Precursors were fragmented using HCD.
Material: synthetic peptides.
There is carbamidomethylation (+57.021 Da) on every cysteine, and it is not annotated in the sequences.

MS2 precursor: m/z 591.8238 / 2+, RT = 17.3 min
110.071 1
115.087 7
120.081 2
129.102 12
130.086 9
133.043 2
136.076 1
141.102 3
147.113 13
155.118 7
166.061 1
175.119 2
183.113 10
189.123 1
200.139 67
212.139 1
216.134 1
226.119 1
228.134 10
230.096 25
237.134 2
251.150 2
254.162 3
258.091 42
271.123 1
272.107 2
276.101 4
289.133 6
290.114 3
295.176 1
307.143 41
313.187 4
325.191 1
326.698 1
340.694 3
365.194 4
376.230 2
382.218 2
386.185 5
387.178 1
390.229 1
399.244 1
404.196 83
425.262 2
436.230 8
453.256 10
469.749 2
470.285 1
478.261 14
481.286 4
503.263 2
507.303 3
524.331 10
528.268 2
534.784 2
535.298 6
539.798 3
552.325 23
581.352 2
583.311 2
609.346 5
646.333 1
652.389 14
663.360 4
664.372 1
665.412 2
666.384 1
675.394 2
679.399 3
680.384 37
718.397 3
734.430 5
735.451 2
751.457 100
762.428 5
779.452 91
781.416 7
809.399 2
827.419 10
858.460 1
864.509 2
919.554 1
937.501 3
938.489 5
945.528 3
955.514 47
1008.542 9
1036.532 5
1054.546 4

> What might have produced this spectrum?
NIPRQAVPCK
Reliability: very high

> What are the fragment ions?
751.457 = a7 | 779.452 = b7 | 404.196 = y3 | 200.139 = a2 | 955.514 = y8 | 258.091 = internal-PC | 307.143 = y2 | 680.384 = b6 | 230.096 = internal-PC-CO | 552.325 = internal-PRQAV | 478.261 = y8++ | 652.389 = a6 | 147.113 = y1 | 129.102 = y1-H2O | 228.134 = b2 | 453.256 = internal-PRQA | 1008.542 = a9 | 130.086 = y1-NH3 | 289.133 = y2-H2O | 386.185 = y3-H2O | 762.428 = b7-NH3 | 938.489 = y8-NH3 | 1036.532 = b9 | 609.346 = b5 | 481.286 = b4 | 663.360 = b6-NH3 | 340.694 = b6++ | 254.162 = internal-PR | 290.114 = y2-NH3 | 469.749 = y8-NH3++ | 133.043 = imm(C(cam)) | 581.352 = a5 | 503.263 = y4 | 382.218 = internal-PRQ | 583.311 = parent-NH3++ | 858.460 = y7 | 325.191 = b3 | 390.229 = b7++

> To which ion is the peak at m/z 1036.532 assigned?
m/z: 1036.532 | Ion: b9 | Description: the first 9 residues (NIPRQAVPC), charge 1+